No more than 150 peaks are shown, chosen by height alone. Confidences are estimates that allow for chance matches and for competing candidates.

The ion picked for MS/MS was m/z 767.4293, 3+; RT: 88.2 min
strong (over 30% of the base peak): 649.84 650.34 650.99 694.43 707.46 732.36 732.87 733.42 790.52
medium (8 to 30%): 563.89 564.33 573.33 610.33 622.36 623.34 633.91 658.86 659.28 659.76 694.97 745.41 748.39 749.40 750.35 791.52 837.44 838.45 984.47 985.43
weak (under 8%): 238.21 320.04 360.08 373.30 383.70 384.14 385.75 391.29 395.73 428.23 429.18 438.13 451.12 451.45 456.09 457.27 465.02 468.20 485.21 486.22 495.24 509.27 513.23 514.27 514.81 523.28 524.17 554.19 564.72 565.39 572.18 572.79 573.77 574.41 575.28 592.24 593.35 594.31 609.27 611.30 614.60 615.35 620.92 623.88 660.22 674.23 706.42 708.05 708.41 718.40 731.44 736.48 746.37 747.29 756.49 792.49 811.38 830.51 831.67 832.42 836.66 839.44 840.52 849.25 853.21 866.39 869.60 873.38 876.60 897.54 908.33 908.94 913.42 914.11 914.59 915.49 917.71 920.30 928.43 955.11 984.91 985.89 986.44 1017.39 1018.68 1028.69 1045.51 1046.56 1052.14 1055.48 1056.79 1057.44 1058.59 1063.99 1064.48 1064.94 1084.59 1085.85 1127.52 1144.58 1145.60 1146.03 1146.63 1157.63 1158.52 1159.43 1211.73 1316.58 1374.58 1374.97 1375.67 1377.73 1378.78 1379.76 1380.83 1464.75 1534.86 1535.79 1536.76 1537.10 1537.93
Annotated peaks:
732.87: b12++
649.84: b11-H2O++
707.46: y15++
790.52: b5
749.40: y8-NH3
659.28: b11++
748.39: y8-H2O
623.34: b10++
985.43: b18++
837.44: y9
984.47: y10
838.45: y9 isotope
622.36: b3
572.18: y6
1144.58: b9
509.27: b2
485.21: y5
428.23: y4
486.22: y5 isotope
Call: (tmtpro)-GFLPAPGTVTAFAPPSGPGVR
Estimated probability: 99%
Alternative assignments: n/a
Elemental formula: C101[13C]7H167N25[15N]2O28 | Calculated mass: 2299.2649 Da | Precursor mass error: +0.5 ppm | Backbone bonds with an ion: 12 of 20 | Organism: Streptomyces formicae | Precursor neutral mass: 2299.266 Da

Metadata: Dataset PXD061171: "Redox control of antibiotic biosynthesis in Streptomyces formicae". Species sampled: Streptomyces formicae. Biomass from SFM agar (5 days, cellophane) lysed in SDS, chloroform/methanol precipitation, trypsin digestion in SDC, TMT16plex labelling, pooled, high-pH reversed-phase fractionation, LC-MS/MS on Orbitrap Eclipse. Conditions of this sample: material: whole-cell biomass; medium: SFM agar; time: 5 days growth. The proteins were cleaved with trypsin. The fragmentation method was CID, and the measurements were made on Orbitrap Eclipse. Fragments were measured at unit resolution, so match them within 0.5 m/z.